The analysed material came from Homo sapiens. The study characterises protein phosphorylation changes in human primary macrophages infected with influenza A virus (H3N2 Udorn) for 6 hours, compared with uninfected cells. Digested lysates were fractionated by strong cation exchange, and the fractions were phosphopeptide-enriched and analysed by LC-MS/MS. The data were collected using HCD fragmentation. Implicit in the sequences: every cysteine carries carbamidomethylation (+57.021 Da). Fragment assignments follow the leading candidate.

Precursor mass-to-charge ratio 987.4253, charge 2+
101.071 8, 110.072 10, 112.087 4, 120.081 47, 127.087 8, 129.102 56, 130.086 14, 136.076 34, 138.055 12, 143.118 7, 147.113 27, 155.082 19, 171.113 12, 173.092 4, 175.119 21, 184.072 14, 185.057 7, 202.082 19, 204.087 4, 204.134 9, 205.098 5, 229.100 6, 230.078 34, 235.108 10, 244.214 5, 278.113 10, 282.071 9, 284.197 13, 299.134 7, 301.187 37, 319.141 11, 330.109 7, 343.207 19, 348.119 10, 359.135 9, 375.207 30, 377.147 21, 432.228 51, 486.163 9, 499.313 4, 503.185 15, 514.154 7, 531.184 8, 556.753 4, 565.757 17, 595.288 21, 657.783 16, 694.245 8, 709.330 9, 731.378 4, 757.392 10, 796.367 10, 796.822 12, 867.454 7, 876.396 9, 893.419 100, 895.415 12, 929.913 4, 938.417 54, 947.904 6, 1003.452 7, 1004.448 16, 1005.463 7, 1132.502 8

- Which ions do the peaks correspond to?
  147.113 -> y1; 375.207 -> y3; 432.228 -> y4; 595.288 -> y5; 709.330 -> y6; 796.367 -> y7; 893.419 -> y8; 230.078 -> b2; 377.147 -> b3; 129.102 -> y1-H2O; 130.086 -> y1-NH3; 876.396 -> y8-NH3; 1004.448 -> y9-NH3; 1132.502 -> y10-NH3; 359.135 -> b3-H2O; 531.184 -> b5-NH3; 694.245 -> b6-NH3; 202.082 -> a2; 127.087 -> internal GP-CO; 155.082 -> internal GP; 205.098 -> internal FG; 229.100 -> internal PM; 278.113 -> internal NY; 299.134 -> internal PSN; 319.141 -> internal FGN; 101.071 -> Q immonium; 120.081 -> F immonium; 136.076 -> Y immonium

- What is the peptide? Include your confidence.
  NDFGNYNQQPSNYGPMK [very high, 99%]

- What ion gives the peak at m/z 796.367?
  The ion y7 gives the peak at m/z 796.367; it corresponds to the last 7 residues (SNYGPMK), charge 1+.

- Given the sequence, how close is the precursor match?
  -0.7 ppm, based on a calculated m/z of 987.4260.